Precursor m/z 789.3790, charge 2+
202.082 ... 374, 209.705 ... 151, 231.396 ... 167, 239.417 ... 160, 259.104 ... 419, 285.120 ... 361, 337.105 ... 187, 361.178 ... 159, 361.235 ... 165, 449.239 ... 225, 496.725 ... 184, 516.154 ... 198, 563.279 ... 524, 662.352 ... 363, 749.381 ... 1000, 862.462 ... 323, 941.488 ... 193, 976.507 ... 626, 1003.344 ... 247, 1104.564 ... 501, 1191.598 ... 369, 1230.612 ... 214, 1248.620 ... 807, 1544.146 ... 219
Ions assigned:
* 449.24 = y4+
* 563.28 = y5+ +N
* 662.35 = y6+ +V
* 749.38 = y7+ +S
* 862.46 = y8+ +L
* 976.51 = y9+ +N
* 1104.56 = y11+ +GA
* 1191.60 = y12+ +S
* 1248.62 = y13+ +G
* 202.08 = b2+ +SN
* 259.10 = b3+ +G
* 1230.61 = y13-H2O+
ID: SNGAGSGANLSVNSNTK, confident
Precursor error: -0.4 ppm; Explained intensity: 71%; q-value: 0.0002; From protein: Osmolarity two-component system protein SSK1 (SSK1, Q07084); Observed mass: 1576.743 Da; Stretches of unproven order: S1-N2, G7-A8, S14-K17

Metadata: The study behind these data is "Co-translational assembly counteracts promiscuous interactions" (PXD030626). Origin (species): Saccharomyces cerevisiae. Conditions of this sample: material: affinity pull-down eluate. The enzyme used for digestion was trypsin. Source instrument: Orbitrap Fusion Lumos. Processing: isotope clusters collapsed and converted to charge 1; other peaks left as measured.